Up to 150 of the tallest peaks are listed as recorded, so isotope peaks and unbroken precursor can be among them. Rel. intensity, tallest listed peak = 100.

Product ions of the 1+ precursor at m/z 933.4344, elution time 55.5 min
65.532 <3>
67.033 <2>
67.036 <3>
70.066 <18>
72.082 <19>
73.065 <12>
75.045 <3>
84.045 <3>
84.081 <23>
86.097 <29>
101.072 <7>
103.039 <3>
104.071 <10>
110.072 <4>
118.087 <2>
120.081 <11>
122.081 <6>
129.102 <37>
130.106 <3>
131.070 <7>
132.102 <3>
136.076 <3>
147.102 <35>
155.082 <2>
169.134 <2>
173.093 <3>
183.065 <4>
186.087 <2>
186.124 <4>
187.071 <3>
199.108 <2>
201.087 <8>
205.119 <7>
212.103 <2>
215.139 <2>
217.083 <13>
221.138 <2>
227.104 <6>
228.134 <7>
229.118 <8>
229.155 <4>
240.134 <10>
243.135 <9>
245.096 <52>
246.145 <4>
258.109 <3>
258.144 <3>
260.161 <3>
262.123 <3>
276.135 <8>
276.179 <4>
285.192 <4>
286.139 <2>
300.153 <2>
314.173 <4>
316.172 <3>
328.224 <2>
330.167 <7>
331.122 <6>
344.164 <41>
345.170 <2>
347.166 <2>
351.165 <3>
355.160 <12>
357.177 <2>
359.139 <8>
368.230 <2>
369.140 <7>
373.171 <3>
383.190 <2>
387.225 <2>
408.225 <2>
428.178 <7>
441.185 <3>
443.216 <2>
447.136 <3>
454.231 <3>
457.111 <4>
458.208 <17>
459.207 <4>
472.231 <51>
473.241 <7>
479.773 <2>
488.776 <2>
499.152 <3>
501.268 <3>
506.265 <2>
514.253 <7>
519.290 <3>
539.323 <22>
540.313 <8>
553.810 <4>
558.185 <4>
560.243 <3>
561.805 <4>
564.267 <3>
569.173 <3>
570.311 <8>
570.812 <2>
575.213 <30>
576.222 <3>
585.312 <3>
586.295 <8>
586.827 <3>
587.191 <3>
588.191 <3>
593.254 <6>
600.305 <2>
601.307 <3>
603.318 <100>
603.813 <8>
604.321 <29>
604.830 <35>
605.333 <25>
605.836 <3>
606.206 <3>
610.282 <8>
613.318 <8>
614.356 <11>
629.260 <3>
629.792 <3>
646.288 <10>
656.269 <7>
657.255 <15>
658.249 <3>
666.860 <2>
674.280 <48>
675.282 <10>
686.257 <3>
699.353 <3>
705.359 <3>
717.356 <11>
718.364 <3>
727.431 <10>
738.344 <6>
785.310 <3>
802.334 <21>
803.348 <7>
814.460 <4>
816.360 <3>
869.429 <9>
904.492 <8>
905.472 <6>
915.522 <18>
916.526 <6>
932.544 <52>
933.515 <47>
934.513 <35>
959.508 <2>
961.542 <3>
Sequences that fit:
1) SENPM[Oxidation]VQL - 99%
Formula: C38H64N10O15S
Calculated mass: 932.4273 Da
Mass error: -0.2 ppm
Intensity explained: 38%
Protein's organism: Homo sapiens
Precursor neutral mass: 932.427 Da
Order not shown by the fragments: S1-E2
Peak labels:
132.102 → y1
260.161 → y2
506.265 → y4
603.318 → y5
717.356 → y6
217.083 → b2
331.122 → b3
428.178 → b4
575.213 → b5
674.280 → b6
802.334 → b7
539.323 → y5-CH4SO
586.295 → y5-NH3
558.185 → b5-NH3
610.282 → b6-CH4SO
656.269 → b6-H2O
657.255 → b6-NH3
738.344 → b7-CH4SO
785.310 → b7-NH3
646.288 → a6
344.164 → PM[Oxidation]V internal
359.139 → NPM[Oxidation] internal
458.208 → NPM[Oxidation]V internal
70.066 → immonium P
72.082 → immonium V
84.045 → immonium E-H2O
86.097 → immonium L/I
101.072 → immonium Q
345.170 → PM[Oxidation]V internal M+1
459.207 → NPM[Oxidation]V internal M+1
576.222 → b5 M+1
604.321 → y5 M+1
675.282 → b6 M+1
718.364 → y6 M+1

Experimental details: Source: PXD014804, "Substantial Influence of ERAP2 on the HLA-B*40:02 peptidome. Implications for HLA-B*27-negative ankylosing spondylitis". The sample material stems from Homo sapiens. Conditions of this sample: strain: HMy2.C1R transfected with HLA-B*40:02; material: B lymphoblastoid cells; extract: HLA class I-bound peptides (W6/32 immunoaffinity, acid elution). Was there a digestion step? No, the peptides were measured without protease treatment. The peptide ions were fragmented by HCD; the mass spectrometer was Q Exactive.